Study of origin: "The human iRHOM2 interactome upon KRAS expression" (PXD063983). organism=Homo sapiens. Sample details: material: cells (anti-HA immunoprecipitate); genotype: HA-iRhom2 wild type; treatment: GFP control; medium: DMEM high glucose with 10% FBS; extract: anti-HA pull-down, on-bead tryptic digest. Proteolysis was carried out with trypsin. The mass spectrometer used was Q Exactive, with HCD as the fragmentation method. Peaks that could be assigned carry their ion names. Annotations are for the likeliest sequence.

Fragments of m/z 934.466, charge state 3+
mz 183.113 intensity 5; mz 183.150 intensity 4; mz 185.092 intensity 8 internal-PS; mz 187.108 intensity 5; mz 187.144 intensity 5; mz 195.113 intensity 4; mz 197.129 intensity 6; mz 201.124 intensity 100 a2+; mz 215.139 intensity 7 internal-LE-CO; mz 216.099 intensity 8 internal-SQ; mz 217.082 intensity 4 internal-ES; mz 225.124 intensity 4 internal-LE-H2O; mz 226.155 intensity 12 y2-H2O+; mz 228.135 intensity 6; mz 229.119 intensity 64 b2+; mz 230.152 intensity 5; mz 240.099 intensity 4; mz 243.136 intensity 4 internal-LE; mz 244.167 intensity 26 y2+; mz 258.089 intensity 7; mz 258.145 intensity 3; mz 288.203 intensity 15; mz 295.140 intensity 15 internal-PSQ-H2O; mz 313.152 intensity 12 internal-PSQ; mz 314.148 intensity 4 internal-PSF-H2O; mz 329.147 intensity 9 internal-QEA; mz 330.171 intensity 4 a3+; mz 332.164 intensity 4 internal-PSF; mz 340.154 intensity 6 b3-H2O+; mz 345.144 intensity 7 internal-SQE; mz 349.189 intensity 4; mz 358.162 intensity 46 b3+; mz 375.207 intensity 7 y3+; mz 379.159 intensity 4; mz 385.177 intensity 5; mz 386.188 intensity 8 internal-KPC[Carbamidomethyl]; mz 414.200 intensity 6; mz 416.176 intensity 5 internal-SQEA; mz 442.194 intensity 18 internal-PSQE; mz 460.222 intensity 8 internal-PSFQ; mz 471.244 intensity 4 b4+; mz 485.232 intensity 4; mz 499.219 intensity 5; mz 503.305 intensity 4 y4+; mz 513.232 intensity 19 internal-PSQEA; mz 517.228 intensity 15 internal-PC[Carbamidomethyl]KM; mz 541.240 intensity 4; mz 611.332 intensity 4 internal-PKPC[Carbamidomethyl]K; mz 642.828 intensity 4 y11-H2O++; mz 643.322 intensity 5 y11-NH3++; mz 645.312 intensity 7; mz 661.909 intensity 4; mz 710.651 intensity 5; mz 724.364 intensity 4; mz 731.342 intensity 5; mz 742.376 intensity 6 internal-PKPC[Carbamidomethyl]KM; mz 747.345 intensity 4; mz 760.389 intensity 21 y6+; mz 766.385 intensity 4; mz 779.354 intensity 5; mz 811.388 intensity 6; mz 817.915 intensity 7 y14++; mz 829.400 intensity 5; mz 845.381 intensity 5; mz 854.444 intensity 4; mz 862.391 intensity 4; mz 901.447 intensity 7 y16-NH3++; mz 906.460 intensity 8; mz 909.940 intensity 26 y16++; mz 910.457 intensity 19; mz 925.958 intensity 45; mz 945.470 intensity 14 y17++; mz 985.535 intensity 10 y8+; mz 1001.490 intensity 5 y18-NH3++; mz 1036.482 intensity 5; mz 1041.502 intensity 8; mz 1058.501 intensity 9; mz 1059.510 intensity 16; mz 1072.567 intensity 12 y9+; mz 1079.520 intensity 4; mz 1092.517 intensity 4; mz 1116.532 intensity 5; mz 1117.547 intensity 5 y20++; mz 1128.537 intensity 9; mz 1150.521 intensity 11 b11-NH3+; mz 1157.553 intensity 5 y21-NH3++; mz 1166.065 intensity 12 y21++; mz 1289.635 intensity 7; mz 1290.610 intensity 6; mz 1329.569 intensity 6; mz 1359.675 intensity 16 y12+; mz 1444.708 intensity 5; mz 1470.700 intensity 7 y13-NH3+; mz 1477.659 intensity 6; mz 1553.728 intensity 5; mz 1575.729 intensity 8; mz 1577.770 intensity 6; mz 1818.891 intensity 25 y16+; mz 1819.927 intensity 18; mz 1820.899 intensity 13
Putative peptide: DLELPSQEAPSFQGTESPKPC[Carbamidomethyl]KMPK (high)
Formula: C121H193N31O41S2
Monoisotopic mass: 2800.3412 Da
Matched intensity: 63%
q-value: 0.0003
From protein: Inactive rhomboid protein 2 (RHBDF2, Q6PJF5)
Location: 161-185
Taxon: Homo sapiens
Residues the ladder does not order: D1-L2, S6-E8, P10-S11, F12-Q13, G14-E16, P18-K19, P20-C21, P24-K25